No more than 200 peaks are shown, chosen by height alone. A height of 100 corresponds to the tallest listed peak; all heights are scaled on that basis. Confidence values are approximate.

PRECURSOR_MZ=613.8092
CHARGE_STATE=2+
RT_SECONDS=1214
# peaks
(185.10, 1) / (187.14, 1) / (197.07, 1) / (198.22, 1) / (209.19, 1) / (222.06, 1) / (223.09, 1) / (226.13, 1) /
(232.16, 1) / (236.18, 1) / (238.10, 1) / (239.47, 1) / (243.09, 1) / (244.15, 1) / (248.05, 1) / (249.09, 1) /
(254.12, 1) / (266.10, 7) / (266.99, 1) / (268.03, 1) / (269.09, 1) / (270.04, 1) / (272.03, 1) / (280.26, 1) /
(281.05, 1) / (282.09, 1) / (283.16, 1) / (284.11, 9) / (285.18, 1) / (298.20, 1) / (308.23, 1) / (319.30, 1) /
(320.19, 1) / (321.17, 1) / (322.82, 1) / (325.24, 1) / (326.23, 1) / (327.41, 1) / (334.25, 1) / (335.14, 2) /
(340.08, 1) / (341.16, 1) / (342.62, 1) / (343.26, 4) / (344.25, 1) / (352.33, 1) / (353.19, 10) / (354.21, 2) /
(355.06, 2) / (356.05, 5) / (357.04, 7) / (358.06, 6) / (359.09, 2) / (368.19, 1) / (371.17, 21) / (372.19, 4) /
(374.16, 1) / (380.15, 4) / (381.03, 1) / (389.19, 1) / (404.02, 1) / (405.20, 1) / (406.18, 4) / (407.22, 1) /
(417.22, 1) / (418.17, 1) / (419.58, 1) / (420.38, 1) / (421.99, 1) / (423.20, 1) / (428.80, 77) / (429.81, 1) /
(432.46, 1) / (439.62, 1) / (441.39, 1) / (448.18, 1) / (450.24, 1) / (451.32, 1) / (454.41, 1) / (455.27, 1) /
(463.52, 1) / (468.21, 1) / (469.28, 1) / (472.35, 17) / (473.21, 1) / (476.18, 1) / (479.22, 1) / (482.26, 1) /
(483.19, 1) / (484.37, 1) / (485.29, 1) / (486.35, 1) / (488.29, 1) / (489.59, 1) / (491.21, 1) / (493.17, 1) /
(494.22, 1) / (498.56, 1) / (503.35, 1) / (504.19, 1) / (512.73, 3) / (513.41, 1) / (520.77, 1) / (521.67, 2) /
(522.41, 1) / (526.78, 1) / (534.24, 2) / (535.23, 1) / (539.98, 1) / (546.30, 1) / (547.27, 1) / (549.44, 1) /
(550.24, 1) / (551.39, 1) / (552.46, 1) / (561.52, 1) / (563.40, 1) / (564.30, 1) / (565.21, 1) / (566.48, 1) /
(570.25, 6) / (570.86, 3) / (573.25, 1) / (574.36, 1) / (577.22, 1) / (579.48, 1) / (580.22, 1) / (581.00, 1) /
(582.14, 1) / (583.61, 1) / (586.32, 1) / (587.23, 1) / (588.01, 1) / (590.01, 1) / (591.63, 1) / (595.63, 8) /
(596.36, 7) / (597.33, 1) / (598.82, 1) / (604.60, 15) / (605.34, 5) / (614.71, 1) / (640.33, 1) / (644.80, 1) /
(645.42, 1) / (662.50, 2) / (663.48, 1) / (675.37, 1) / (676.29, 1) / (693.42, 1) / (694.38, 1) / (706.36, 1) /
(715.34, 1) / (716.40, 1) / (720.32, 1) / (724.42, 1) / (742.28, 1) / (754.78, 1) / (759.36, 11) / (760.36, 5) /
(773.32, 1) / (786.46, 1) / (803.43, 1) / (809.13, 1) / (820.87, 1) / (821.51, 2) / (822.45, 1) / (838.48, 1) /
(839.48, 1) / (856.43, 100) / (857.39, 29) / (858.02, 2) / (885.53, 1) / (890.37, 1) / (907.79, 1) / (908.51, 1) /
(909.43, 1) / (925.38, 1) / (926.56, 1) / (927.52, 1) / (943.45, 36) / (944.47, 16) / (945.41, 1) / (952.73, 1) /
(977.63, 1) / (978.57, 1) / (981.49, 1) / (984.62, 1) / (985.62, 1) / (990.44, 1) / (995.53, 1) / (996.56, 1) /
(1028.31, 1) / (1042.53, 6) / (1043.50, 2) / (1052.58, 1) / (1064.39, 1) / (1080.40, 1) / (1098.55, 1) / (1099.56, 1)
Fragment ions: 266.10 [b(3)-H2O]; 284.11 [b(3)]; 343.26 [a(4)]; 353.19 [b(4)-H2O]; 354.21 [b(4)-H2O isotope]; 371.17 [b(4)]; 372.19 [b(4) isotope]; 380.15 [y(7)²⁺]; 406.18 [y(4)]; 407.22 [y(4) isotope]; 428.80 [y(8)²⁺]; 472.35 [y(9)²⁺]; 512.73 [y(10)-H2O²⁺]; 534.24 [y(5)]; 535.23 [y(5) isotope]; 570.25 [y(11)²⁺]; 604.60 [parent-H2O²⁺]; 759.36 [y(7)]; 760.36 [y(7) isotope]; 856.43 [y(8)]; 857.39 [y(8) isotope]; 943.45 [y(9)]; 944.47 [y(9) isotope]; 1042.53 [y(10)]; 1043.50 [y(10) isotope]
Interpretation: SPVSPPQQSSGR
P(correct): 99%
Runners-up: none found
Mods: none
Precursor error: -1.0 ppm
Share of listed intensity explained: 75%
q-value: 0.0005
Neutral mass: 1225.604 Da
Residues the ladder does not order: P6-Q7, S9-R12

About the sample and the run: The proteins were cleaved with trypsin. The instrument in this experiment was LTQ Orbitrap Velos; ions were fragmented by CID. Expect fragment mass errors of up to 0.5 m/z.